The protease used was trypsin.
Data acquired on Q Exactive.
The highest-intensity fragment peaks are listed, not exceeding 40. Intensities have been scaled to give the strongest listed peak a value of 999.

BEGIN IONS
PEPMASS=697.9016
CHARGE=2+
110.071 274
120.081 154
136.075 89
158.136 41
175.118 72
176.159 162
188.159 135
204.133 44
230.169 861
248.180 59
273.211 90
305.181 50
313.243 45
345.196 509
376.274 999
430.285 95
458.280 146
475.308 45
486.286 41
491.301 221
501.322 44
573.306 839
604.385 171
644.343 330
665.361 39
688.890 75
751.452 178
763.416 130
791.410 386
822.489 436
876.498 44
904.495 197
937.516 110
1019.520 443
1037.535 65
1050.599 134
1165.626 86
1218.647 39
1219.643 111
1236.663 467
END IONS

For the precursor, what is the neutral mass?
Neutral mass = 2 × (m/z − 1.00728) = 1393.789 Da.

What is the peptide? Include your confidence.
[TMT6plex]-DLDAFIDK[TMT6plex]
P(correct): 99%

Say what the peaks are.
  376.274 y1
  230.169 intact tag
  573.306 b3
  345.196 b1
  1019.520 b7
  822.489 y5
  791.410 b5
  644.343 b4
  491.301 y2
  904.495 b6
  751.452 y4
  604.385 y3
  120.081 F immonium
  458.280 b2
  1050.599 y7
  763.416 a5
  937.516 y6
  430.285 a2
  688.890 p-H2O^2+
  876.498 a6

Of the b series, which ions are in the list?
b1, b2, b3, b4, b5, b6 and b7.

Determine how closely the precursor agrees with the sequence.
The deviation from the calculated m/z of 697.9002 is +2.0 ppm.

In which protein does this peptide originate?
Uncharacterized protein (NEMVEDRAFT_v1g207086, A7S5F1), residues 241 to 248; the same sequence is also encoded elsewhere (other genes: 5).